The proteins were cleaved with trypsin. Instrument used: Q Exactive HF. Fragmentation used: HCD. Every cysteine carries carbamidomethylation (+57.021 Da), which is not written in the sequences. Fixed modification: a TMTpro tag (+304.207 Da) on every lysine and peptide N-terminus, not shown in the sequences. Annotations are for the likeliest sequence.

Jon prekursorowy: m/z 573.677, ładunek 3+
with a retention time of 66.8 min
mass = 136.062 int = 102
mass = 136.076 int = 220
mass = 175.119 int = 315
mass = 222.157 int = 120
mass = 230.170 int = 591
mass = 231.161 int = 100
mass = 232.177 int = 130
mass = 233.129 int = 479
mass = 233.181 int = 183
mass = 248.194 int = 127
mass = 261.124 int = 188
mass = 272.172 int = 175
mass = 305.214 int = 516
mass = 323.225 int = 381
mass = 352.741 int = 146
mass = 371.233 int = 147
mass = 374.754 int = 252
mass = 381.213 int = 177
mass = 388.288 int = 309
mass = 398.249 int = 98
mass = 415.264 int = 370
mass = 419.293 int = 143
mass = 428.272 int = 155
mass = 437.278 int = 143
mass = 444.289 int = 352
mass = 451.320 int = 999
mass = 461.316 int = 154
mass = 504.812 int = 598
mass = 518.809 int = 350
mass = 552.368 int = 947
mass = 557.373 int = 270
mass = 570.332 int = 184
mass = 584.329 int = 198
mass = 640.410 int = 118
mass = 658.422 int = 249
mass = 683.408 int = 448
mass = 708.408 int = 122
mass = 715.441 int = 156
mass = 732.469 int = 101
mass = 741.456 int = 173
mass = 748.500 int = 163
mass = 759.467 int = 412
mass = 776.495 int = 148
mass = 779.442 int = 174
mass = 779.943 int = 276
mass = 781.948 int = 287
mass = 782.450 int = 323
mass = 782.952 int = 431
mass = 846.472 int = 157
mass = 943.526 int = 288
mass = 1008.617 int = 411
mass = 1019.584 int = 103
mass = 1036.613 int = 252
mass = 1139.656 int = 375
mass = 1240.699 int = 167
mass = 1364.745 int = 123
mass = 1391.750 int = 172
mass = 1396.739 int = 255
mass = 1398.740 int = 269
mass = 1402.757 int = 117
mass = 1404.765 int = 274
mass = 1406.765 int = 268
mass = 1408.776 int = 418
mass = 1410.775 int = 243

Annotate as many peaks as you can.
y1 at 451.320; y2 at 552.368; y3 at 683.408; y4 at 846.472; y5 at 943.526; b1 at 461.316; b1++ at 231.161; b4 at 776.495; b5++ at 437.278; b6 at 1036.613; b6++ at 518.809; b7++ at 584.329; y8-H2O at 1240.699; b2-NH3 at 557.373; b3-NH3 at 658.422; b4-NH3 at 759.467; b5-H2O++ at 428.272; b6-NH3 at 1019.584; a4 at 748.500; a6 at 1008.617; immonium Y at 136.076; whole tag at 305.214

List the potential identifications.
RITTPYMTK
Conf.: confident

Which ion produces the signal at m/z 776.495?
The peak at m/z 776.495 is b4: the first 4 residues (RITT), charge 1+.

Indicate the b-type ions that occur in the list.
b1, b4, b5, b6 and b7.